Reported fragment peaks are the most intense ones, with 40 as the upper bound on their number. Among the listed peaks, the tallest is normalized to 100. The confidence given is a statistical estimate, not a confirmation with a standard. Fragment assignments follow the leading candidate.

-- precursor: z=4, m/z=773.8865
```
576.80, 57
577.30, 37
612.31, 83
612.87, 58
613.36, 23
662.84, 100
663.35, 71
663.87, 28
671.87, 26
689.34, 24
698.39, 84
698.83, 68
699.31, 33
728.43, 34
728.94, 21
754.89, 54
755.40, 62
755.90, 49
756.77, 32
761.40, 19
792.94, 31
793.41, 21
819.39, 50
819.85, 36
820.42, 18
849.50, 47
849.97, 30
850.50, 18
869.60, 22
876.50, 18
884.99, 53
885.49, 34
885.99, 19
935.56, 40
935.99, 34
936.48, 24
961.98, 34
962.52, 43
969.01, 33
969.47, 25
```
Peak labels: y14^2 at 754.89 | b17^2 at 884.99 | y15^2 at 819.39 | b16^2 at 849.50 | b18^2 at 935.56 | b14^2 at 728.43 | y18^2 at 969.01 | b15^2 at 792.94
Top hit: LNQIGSVTETLDAIELATAN[+0.9840]GYTSMVSHR (moderate)
Neutral mass: 3091.517 Da

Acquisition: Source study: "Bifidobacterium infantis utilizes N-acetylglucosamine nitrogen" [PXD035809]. Species listed for the study: Bifidobacterium longum subsp. infantis and Bifidobacterium longum subsp. infantis ATCC 15697 = JCM 1222 = DSM 20088. Sample conditions: strain: ATCC 15697 (UMA 272); material: cells; medium: modified MRS with L-cysteine 0.03% only; time: mid-exponential phase. Protease for the digest: trypsin. MS used: Orbitrap Fusion. The fragment scans are low resolution (about ±0.5 m/z).